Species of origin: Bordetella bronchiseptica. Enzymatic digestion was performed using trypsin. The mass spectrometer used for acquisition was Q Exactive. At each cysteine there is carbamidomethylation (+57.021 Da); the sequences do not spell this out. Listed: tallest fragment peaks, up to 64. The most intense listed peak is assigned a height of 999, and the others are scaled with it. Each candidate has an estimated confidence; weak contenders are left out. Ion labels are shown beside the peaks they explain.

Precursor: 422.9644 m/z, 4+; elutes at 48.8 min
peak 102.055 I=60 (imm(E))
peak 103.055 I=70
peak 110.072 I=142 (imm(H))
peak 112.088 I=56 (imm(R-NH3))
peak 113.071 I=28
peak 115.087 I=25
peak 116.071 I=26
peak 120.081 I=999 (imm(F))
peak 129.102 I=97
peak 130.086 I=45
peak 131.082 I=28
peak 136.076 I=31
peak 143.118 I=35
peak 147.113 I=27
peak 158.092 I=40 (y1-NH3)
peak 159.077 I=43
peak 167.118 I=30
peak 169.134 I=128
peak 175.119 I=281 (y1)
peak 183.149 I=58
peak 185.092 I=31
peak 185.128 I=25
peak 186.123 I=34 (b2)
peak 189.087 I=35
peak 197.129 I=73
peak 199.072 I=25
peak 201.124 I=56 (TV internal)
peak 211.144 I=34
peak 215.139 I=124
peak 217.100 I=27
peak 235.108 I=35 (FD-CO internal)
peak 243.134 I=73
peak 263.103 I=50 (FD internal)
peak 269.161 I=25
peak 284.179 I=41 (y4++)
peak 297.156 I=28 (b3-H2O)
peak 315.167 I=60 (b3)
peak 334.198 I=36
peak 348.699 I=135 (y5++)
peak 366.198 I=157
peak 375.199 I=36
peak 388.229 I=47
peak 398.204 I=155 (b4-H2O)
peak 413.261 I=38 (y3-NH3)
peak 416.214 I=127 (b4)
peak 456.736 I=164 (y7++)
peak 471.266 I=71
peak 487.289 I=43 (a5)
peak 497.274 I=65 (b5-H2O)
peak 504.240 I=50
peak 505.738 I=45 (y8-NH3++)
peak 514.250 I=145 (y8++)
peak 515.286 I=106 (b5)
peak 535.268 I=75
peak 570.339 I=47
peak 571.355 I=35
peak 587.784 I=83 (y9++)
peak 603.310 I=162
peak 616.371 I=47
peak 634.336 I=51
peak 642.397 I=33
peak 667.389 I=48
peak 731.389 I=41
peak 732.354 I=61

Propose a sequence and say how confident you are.
KGETVFDTDEHVRR (very strong, 99%)

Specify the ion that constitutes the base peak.
The ion imm(F) accounts for m/z 120.081: the immonium ion of phenylalanine.